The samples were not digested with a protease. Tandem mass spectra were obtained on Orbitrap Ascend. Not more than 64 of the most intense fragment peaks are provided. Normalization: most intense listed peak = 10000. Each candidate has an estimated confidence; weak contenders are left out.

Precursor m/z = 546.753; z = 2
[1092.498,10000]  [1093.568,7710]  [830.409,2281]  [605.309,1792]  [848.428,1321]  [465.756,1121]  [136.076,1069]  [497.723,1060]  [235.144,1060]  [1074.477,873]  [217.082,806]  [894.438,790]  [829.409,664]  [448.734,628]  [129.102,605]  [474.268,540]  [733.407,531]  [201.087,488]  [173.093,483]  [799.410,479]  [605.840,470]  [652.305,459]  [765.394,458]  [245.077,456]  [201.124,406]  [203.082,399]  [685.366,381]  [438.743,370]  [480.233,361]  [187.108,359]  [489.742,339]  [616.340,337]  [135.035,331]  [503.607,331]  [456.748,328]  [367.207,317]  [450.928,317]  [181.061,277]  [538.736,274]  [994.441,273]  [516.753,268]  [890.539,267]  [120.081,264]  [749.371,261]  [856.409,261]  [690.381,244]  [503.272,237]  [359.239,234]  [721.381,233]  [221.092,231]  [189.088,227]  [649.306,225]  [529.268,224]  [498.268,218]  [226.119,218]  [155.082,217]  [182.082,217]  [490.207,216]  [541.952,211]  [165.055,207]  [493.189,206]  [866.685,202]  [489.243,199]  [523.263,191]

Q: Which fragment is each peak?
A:
* 217.08 = a2
* 245.08 = b2
* 359.24 = y3
* 367.21 = y6++
* 474.27 = y4
* 480.23 = y8-H2O++
* 489.24 = y8++
* 605.31 = y5
* 733.41 = y6
* 830.41 = y7-H2O
* 848.43 = y7
* 1092.50 = p

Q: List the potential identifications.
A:
  DEDKMDRAL (0.99)

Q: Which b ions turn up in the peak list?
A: b2.

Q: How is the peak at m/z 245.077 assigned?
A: m/z 245.077 = b2; the first 2 residues (DE), charge 1+.

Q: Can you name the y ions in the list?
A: y3, y4, y5, y6, y7 and y8.